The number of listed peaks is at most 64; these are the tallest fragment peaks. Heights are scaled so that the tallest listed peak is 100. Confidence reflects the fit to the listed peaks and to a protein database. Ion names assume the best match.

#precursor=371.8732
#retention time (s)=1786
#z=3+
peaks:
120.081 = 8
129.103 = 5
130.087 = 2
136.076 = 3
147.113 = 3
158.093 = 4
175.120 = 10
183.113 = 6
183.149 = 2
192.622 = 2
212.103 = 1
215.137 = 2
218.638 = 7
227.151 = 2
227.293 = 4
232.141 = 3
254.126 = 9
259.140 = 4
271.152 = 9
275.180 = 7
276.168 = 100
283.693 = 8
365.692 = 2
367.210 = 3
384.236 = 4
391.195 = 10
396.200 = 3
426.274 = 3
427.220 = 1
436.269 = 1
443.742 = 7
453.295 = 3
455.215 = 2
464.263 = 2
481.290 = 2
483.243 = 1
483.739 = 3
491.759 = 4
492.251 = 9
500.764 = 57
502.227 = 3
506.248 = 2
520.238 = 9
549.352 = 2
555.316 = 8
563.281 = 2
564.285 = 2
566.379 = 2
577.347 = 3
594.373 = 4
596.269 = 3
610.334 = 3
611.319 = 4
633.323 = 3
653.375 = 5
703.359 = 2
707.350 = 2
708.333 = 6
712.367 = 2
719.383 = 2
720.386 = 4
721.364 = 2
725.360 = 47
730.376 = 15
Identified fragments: 158.093 y1-NH3, 175.120 y1, 192.622 b3 2+, 232.141 b4-H2O 2+, 259.140 y2-NH3, 271.152 internal-NR, 276.168 y2, 365.692 y6 2+, 367.210 b3-NH3, 384.236 b3, 391.195 y3, 443.742 y7 2+, 453.295 a4, 455.215 internal-PLED, 464.263 b4-NH3, 481.290 b4, 491.759 y8-H2O 2+, 492.251 y8-NH3 2+, 500.764 y8 2+, 502.227 y4-H2O, 520.238 y4, 566.379 a5, 577.347 b5-NH3, 594.373 b5, 633.323 y5, 712.367 y6-H2O, 730.376 y6
Suggested sequence: LNRPLEDTR - near certain
Mods: none | Formula: C46H80N16O16 | Monoisotopic mass: 1112.5938 Da | Error: +3.5 ppm | Specificity: one end was not made by the enzyme

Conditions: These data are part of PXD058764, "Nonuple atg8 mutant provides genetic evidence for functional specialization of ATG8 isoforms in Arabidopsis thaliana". The sample was taken from Arabidopsis thaliana. Conditions of this sample: strain: Col-0; material: seedlings, 7-day-old; extract: streptavidin pull-down of biotinylated proteins, on-bead trypsin digest. Protein digestion was performed with trypsin. Instrument and fragmentation method: Orbitrap Exploris 480, HCD.